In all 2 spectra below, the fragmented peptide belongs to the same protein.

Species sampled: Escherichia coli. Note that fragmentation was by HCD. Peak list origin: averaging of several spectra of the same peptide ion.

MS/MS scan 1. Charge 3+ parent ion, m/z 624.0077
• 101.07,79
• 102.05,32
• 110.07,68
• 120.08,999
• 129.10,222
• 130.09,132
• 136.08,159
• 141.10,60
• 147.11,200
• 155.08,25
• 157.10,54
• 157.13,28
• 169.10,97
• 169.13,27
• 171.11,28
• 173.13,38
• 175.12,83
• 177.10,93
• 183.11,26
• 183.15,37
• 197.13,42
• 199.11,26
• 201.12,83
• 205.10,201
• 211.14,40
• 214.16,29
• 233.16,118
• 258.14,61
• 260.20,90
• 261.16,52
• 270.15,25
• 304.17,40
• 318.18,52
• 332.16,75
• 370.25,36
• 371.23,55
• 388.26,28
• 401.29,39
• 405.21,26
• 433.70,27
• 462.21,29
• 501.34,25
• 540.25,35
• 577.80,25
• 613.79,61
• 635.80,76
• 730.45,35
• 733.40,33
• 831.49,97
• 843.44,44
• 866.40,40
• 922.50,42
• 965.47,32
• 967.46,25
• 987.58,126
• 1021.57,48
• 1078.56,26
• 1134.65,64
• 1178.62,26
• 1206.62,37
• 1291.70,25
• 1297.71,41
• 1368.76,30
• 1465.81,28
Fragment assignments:
imm(Q): 101.07
imm(F): 120.08
y1-H2O: 129.10
y1-NH3: 130.09
imm(Y): 136.08
int. PA-CO: 141.10
y1: 147.11
int. GV: 157.10
int. PA: 169.10
int. TP-CO: 171.11
int. VT-CO: 173.13
a2: 177.10
int. VT-H2O: 183.11
int. TP: 199.11
int. VT: 201.12
b2: 205.10
int. GVT: 258.14
y2: 260.20
int. TPA: 270.15
b3: 304.17
int. PAY: 332.16
y3-H2O: 370.25
y3-NH3: 371.23
y3: 388.26
b4: 405.21
y4: 501.34
y13²⁺: 733.40
y8: 922.50
y9: 1021.57
y10: 1134.65
y11: 1297.71
y12: 1368.76
y13: 1465.81
Candidate peptides:
* FGVTPAYLVNADVIQIK + a sodium ion in place of a proton (+21.982 Da) (site open) (firm, 99%)

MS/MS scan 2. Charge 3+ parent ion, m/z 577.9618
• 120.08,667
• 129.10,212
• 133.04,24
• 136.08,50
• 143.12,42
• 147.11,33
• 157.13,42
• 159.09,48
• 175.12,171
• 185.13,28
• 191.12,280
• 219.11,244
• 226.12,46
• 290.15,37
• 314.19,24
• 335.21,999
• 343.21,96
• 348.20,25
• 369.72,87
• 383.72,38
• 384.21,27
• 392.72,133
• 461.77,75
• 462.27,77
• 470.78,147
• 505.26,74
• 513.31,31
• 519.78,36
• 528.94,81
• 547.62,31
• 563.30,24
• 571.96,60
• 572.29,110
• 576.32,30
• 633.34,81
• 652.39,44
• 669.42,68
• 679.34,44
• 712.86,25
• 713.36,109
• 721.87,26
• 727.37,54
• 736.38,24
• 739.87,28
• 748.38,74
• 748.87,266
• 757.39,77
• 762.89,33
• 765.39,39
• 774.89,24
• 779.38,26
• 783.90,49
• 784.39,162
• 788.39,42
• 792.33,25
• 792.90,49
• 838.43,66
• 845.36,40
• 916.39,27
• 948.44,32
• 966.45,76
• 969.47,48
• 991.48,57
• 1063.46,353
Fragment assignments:
imm(F): 120.08
imm(C(cam)): 133.04
y1: 175.12
a2: 191.12
b2: 219.11
b3: 290.15
y6²⁺: 335.21
y3: 343.21
y7-NH3²⁺: 384.21
y7²⁺: 392.72
y8-NH3²⁺: 462.27
y8²⁺: 470.78
y13³⁺: 505.26
y9-NH3²⁺: 519.78
y14³⁺: 528.94
precursor-H2O³⁺: 571.96
precursor-NH3³⁺: 572.29
y10-NH3²⁺: 576.32
y11-NH3²⁺: 633.34
y6-NH3: 652.39
y6: 669.42
y12-H2O²⁺: 712.86
y12-NH3²⁺: 713.36
y12²⁺: 721.87
y13-H2O²⁺: 748.38
y13-NH3²⁺: 748.87
y13²⁺: 757.39
b14²⁺: 779.38
y14-H2O²⁺: 783.90
y14-NH3²⁺: 784.39
b7: 792.33
y14²⁺: 792.90
b8: 948.44
b9: 1063.46
Candidate peptides:
* FAAC[Carbamidomethyl]NLDRN[Deamidated]GLRPAR (firm, 99%)

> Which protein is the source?
Glutamate synthase [NADPH] large chain (gltB, P09831).

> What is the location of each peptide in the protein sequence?
FAACNLDRNGLRPAR (346-360), FGVTPAYLVNADVIQIK (915-931).

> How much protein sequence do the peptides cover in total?
Coverage 2% (32/1486 residues).